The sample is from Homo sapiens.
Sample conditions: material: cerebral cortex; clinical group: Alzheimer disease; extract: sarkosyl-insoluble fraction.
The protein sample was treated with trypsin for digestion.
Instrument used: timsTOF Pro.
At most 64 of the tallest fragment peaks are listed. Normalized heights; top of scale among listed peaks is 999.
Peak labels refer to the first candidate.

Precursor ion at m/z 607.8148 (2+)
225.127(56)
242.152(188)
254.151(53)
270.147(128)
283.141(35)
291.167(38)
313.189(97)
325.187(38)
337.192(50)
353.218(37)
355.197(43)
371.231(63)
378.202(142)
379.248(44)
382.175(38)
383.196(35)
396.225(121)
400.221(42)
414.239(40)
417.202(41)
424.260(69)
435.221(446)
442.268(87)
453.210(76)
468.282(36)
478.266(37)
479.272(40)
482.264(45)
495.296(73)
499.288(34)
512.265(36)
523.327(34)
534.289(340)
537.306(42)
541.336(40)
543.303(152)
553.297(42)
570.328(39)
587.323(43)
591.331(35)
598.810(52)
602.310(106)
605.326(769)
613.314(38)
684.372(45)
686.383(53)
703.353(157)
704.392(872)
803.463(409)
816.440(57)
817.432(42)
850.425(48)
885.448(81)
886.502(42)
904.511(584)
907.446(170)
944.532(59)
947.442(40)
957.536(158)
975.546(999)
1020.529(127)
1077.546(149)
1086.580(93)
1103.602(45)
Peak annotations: {"417.20": "y7-NH3++", "512.27": "b5+", "598.81": "precursor-H2O++", "602.31": "y5+", "613.31": "b6+", "703.35": "y6+", "850.43": "y7+", "907.45": "y8+", "1020.53": "y9+", "1077.55": "y10+"}
Likeliest peptide: HGLGFTPAMQR
Confidence in the match: highly likely
Theoretical neutral mass: 1213.6026 Da
Share of listed intensity explained: 11%
Backbone bonds with an ion: 6 of 10
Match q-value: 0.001
Taxon: Homo sapiens
Observed mass: 1213.615 Da
Peptide ends: one end was not made by the enzyme
Order taken from the database: P7-R11